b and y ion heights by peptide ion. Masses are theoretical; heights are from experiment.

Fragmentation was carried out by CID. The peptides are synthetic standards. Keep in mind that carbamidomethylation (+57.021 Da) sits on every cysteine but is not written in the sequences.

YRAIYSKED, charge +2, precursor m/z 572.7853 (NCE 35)
506.267 = 100 [b8²⁺],
882.483 = 60 [b7],
667.356 = 37 [b5],
754.388 = 36 [b6],
504.293 = 24 [b4],
478.214 = 10 [y4],
641.278 = 10 [y5],
391.182 = 8 [y3],
825.399 = 7 [y7],
320.172 = 5 [b2],
441.745 = 4 [b7²⁺],
263.087 = 3 [y2],
491.254 = 1 [y8²⁺]

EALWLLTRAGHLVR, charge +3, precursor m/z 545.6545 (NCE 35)
661.396 = 100 [y11²⁺],
568.357 = 97 [y10²⁺],
511.815 = 70 [y9²⁺],
455.272 = 57 [y8²⁺],
717.938 = 53 [y12²⁺],
404.749 = 13 [y7²⁺],
652.389 = 13 [y6],
387.271 = 10 [y3],
524.330 = 10 [y4],
581.352 = 10 [y5],
201.087 = 7 [b2],
262.669 = 7 [y4²⁺],
314.171 = 7 [b3],
500.250 = 7 [b4]

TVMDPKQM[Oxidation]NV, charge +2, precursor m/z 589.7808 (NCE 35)
489.723 = 100 [y8²⁺],
732.371 = 53 [y6],
531.241 = 42 [b9²⁺],
978.438 = 42 [y8],
847.398 = 30 [y7],
447.191 = 27 [b4],
201.123 = 20 [b2],
947.432 = 12 [b8],
332.164 = 7 [b3],
366.689 = 4 [y6²⁺],
800.397 = 4 [b7],
232.129 = 3 [y2],
379.165 = 3 [y3],
507.223 = 3 [y4],
544.244 = 3 [b5],
474.220 = 2 [b8²⁺],
539.257 = 2 [y9²⁺],
635.318 = 1 [y5],
672.339 = 1 [b6]

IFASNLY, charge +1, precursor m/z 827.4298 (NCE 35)
646.356 = 100 [b6],
533.272 = 20 [b5],
567.277 = 7 [y5],
496.240 = 6 [y4],
409.208 = 3 [y3],
332.197 = 2 [b3],
419.229 = 2 [b4],
714.346 = 2 [y6],
261.160 = 1 [b2],
295.165 = 1 [y2]

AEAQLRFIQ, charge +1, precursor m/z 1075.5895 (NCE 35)
875.510 = 100 [y7],
929.520 = 28 [b8],
669.368 = 17 [b6],
816.436 = 12 [b7],
676.414 = 4 [y5],
400.183 = 3 [b4],
513.267 = 3 [b5],
563.330 = 3 [y4],
804.473 = 2 [y6]

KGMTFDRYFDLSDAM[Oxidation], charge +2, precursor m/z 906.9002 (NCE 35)
788.859 = 100 [b13²⁺],
824.377 = 70 [b14²⁺],
1261.567 = 30 [b10],
680.307 = 19 [b6],
1133.493 = 17 [y9],
1374.651 = 14 [b11],
552.233 = 12 [y5],
1146.540 = 12 [b9],
731.345 = 11 [b12²⁺],
687.829 = 9 [b11²⁺],
1248.520 = 9 [y10],
631.287 = 8 [b10²⁺],
439.149 = 6 [y4],
567.250 = 6 [y9²⁺],
565.280 = 5 [b5],
667.260 = 5 [y6],
814.329 = 5 [y7],
836.408 = 5 [b7],
842.853 = 5 [y14²⁺],
999.472 = 5 [b8],
1576.710 = 5 [b13],
1647.747 = 5 [b14],
573.774 = 3 [b9²⁺],
698.298 = 3 [y11²⁺],
1395.589 = 3 [y11],
1461.683 = 3 [b12],
1684.698 = 3 [y14]

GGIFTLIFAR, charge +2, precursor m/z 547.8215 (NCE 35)
393.224 = 100 [y3],
506.309 = 92 [y4],
702.419 = 68 [b7],
867.509 = 59 [y7],
589.334 = 53 [b6],
720.440 = 23 [y6],
519.311 = 21 [y9²⁺],
619.393 = 18 [y5],
434.258 = 14 [y7²⁺],
476.250 = 13 [b5],
228.134 = 9 [b3],
490.800 = 8 [y8²⁺],
375.203 = 7 [b4],
849.487 = 7 [b8],
246.156 = 6 [y2],
360.724 = 5 [y6²⁺],
175.119 = 4 [y1],
920.524 = 4 [b9]

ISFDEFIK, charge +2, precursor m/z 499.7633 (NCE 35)
798.403 = 100 [y6],
885.435 = 39 [y7],
201.123 = 24 [b2],
651.335 = 15 [y5],
399.705 = 11 [y6²⁺],
536.308 = 6 [y4],
463.219 = 4 [b4],
852.414 = 4 [b7],
260.197 = 3 [y2],
407.265 = 3 [y3],
443.221 = 2 [y7²⁺],
739.330 = 2 [b6],
147.113 = 1 [y1],
592.261 = 1 [b5]

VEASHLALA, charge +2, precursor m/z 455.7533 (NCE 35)
411.229 = 100 [b8²⁺],
682.388 = 51 [y7],
708.367 = 50 [b7],
229.118 = 25 [b2],
821.452 = 21 [b8],
203.139 = 19 [y2],
354.687 = 9 [b7²⁺],
637.330 = 6 [b6],
611.351 = 5 [y6],
811.431 = 5 [y8],
524.319 = 4 [y5],
387.260 = 3 [y4],
300.155 = 2 [b3],
274.176 = 1 [y3],
406.219 = 1 [y8²⁺]

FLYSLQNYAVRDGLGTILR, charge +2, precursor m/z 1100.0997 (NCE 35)
1470.738 = 100 [b12],
729.462 = 77 [y7],
844.489 = 10 [y8],
1355.711 = 7 [b11],
559.356 = 3 [y5],
970.023 = 3 [y17²⁺],
1640.843 = 3 [b14],
424.223 = 2 [b3],
667.383 = 2 [y12²⁺],
724.404 = 2 [y13²⁺],
888.492 = 2 [y16²⁺],
1026.565 = 2 [y18²⁺],
1029.504 = 2 [b8],
1697.865 = 2 [b15],
1798.912 = 2 [b16],
1911.996 = 2 [b17],
672.440 = 1 [y6],
788.434 = 1 [y14²⁺],
866.441 = 1 [b7],
1000.590 = 1 [y9],
1013.044 = 1 [b18²⁺],
1527.759 = 1 [b13]

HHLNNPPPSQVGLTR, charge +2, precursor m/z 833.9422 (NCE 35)
1051.589 = 100 [y10],
765.413 = 48 [y14²⁺],
1392.759 = 41 [y13],
616.295 = 35 [b5],
954.537 = 24 [y9],
1279.675 = 21 [y12],
1165.632 = 16 [y11],
275.125 = 14 [b2],
446.272 = 7 [y4],
713.348 = 7 [b6],
696.363 = 6 [b13²⁺],
810.401 = 6 [b7],
502.252 = 4 [b4],
545.341 = 4 [y5],
673.399 = 4 [y6],
857.484 = 4 [y8],
276.167 = 3 [y2],
388.209 = 3 [b3],
583.320 = 3 [y11²⁺],
611.310 = 3 [b11²⁺],
746.886 = 3 [b14²⁺],
1122.544 = 3 [b10],
1221.612 = 3 [b11],
380.719 = 2 [y7²⁺],
389.251 = 2 [y3],
526.298 = 2 [y10²⁺],
639.821 = 2 [b12²⁺],
640.341 = 2 [y12²⁺],
760.431 = 2 [y7],
429.246 = 1 [y8²⁺],
1492.766 = 1 [b14]